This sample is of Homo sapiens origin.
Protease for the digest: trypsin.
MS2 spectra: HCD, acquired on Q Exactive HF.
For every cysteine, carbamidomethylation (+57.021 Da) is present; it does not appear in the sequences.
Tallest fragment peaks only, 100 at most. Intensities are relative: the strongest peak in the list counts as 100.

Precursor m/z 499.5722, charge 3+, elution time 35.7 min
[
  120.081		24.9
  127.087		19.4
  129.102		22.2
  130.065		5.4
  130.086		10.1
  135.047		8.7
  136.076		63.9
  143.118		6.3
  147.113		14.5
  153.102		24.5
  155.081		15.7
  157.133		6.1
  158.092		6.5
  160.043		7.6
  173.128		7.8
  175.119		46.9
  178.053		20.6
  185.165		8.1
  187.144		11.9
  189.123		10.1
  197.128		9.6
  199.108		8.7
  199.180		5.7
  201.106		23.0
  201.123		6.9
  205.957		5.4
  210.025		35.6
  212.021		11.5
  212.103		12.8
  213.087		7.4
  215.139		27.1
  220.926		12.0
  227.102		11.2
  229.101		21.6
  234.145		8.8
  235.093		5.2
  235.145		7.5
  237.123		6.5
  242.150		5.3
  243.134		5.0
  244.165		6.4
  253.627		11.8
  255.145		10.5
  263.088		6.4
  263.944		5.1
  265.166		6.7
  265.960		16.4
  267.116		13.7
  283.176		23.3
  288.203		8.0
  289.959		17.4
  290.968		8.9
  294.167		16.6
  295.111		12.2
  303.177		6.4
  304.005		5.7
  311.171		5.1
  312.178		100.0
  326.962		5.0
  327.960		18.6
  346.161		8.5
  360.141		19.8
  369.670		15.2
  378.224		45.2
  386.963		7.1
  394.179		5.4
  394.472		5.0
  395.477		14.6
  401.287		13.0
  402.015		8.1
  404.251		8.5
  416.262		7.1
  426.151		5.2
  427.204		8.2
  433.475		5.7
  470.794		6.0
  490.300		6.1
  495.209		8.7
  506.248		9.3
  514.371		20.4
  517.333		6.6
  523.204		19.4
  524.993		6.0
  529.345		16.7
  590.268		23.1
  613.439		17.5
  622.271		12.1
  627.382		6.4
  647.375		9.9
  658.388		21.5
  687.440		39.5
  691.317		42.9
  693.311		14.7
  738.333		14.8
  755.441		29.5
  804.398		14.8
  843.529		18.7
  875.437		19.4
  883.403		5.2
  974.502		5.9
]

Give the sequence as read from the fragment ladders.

Precursor neutral mass is 1495.695 Da (m/z 499.5722, charge state 3+).

The y ladder begins at 19.018 (water plus a proton) and is read from the C-terminus:
y1 175.119: +156.101 = R
y2 312.178: +137.059 = H
y3 427.204: +115.026 = D
y4 590.268: +163.064 = Y
y5 691.317: +101.049 = T
y6 804.398: +113.081 = L/I
y7 875.437: +71.039 = A
y8 974.502: +99.065 = V
MH+ exceeds the last y ion by 522.20, corresponding to an unread stretch

The b series is read from the N-terminus and starts from a proton (1.007):
b2 229.101: +228.094 = a gap consistent with D + L/I, or E + V, or M + P, or N + N
b3 360.141: +131.040 = M
b4 523.204: +163.063 = Y
b5 622.271: +99.067 = V
b6 693.311: +71.040 = A

That gives <gap 228.094>MYVALTYDHR; these steps do not settle the rest. Leu and Ile weigh the same, so both are written L.

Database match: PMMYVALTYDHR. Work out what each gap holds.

PM accounts for the 228.094 gap (calc. 228.093).
Peptide mass: 1495.695 Da (calculated).

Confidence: 99%
Fragment ions:
Y immonium: 136.08
y1-NH3: 158.09
y1: 175.12
a2: 201.11
b2: 229.10
y2-H2O: 294.17
y2: 312.18
y5^2+: 346.16
b3: 360.14
internal MYV: 394.18
internal MMY: 426.15
y3: 427.20
a4: 495.21
b4: 523.20
y4: 590.27
b5: 622.27
y5: 691.32
b6: 693.31
y6: 804.40
y7: 875.44
y8: 974.50